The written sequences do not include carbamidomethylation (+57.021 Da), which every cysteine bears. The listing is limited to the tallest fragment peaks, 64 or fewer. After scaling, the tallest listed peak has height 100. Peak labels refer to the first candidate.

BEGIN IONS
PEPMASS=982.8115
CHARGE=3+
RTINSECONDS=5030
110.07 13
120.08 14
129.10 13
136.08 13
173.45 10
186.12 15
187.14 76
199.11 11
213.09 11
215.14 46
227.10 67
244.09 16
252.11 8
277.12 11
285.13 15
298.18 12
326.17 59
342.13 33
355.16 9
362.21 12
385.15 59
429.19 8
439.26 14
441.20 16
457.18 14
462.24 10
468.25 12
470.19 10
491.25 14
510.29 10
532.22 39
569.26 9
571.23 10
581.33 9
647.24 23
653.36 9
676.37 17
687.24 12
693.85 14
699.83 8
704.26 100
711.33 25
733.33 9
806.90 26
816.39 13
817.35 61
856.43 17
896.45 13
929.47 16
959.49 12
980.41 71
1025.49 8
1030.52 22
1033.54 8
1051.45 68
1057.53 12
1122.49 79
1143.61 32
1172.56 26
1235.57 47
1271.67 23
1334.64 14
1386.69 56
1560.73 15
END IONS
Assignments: 385.15 y3 +HND, 532.22 y4 +F, 647.24 y5 +D, 704.26 y6 +G, 817.35 y7 +L, 980.41 y8 +Y, 1051.45 y9 +A, 1122.49 y10 +A, 1235.57 y11 +I, 1334.64 y12 +V, 1560.73 y14 +PE, 215.14 b2 +TI, 362.21 b3 +F, 491.25 b4 +E, 676.37 b6 +GK, 959.49 b9 +PAD, 1030.52 b10 +A, 1143.61 b11 +I, 1271.67 b12 +Q, 1386.69 b13 +D, 693.85 b13^2+, 806.90 b15^2+ +PE, 856.43 b16^2+ +V, 687.24 y6-17, 187.14 a2, 186.12 int. GK, 199.11 int. PE-28, 213.09 int. DP, 227.10 int. PE, 244.09 int. QD, 252.11 int. HN, 277.12 int. FE, 285.13 int. FH, 326.17 int. PEV, 342.13 int. DPE, 355.16 int. PADA, 439.26 int. PEVI, 441.20 int. DPEV, 457.18 int. GDFH, 462.24 int. FEGK, 468.25 int. PADAI, 470.19 int. QDPE, 510.29 int. PEVIA, 581.33 int. PEVIAA, 110.07 immonium H, 120.08 immonium F, 136.08 immonium Y
Leading candidate: TIFEGKPADAIQDPEVIAAYLGDFHND
Probability: 99%
Calculated monoisotopic mass: 2945.4083 Da
Precursor error: +1.5 ppm
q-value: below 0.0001
Protein match: Amino acid ABC transporter, ATP-binding protein LivG-like (SMUL_0642, A0AA86ALP4)
Protein positions: 229-255
Organism: Sulfurospirillum multivorans
Measured neutral mass: 2945.413 Da

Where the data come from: The study covers Sulfurospirillum multivorans and Sulfurospirillum cavolei NBRC 109482. The sample: material: cells; extract: crude extract, short SDS gel cleanup. Enzymatic digestion was performed using trypsin. Note that the data were acquired on Orbitrap Fusion with HCD fragmentation.